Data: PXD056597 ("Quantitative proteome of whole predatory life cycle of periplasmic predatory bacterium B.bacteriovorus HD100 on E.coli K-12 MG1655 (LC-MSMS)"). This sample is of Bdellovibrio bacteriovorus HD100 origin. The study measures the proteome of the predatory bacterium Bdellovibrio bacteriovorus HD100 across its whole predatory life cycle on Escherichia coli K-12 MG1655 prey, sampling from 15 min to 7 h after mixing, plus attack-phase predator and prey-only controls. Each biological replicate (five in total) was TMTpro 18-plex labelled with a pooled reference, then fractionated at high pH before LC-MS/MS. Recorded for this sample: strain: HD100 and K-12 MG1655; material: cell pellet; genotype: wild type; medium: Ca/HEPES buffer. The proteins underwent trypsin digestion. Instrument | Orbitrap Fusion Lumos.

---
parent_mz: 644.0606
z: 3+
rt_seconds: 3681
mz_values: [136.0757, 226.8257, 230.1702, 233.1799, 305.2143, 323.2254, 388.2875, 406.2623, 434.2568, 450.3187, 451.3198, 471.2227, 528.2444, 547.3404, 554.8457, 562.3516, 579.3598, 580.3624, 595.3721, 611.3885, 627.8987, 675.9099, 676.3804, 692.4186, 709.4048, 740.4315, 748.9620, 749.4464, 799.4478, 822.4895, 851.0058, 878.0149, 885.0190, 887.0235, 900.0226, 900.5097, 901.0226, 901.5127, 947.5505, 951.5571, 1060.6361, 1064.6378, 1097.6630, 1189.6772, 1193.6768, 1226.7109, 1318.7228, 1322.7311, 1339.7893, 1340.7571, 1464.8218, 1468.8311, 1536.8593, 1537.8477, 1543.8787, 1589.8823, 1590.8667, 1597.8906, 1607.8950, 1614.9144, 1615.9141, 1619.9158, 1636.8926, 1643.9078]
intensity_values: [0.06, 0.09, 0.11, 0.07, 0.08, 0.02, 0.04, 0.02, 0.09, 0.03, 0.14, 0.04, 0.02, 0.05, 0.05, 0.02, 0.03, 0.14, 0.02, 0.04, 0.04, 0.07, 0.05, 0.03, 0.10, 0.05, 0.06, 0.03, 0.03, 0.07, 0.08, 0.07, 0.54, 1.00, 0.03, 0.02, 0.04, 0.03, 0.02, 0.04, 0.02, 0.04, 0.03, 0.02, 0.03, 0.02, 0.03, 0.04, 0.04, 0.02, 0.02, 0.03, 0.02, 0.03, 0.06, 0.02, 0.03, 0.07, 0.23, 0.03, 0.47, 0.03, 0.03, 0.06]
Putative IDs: {"(+304.21)-ELEK(+304.21)LEEK(+304.21)": "99%"}
Modifications: a TMTpro tag on the N-terminus, a TMTpro tag on K4 and a TMTpro tag on K8
Theoretical neutral mass: 1929.1604 Da
Backbone bonds with an ion: 7 of 7
Fragment matches:
- tag ion, 305.2143
- a1+, 406.2623
- b1+, 434.2568
- y1+, 451.3198
- b2+, 547.3404
- b4++, 554.8457
- y2-H2O+, 562.3516
- y2+, 580.3624
- b5++, 611.3885
- y5++, 627.8987
- b6++, 675.9099
- b3+, 676.3804
- y6++, 692.4186
- y3+, 709.4048
- b7++, 740.4315
- y7++, 748.9620
- y4+, 822.4895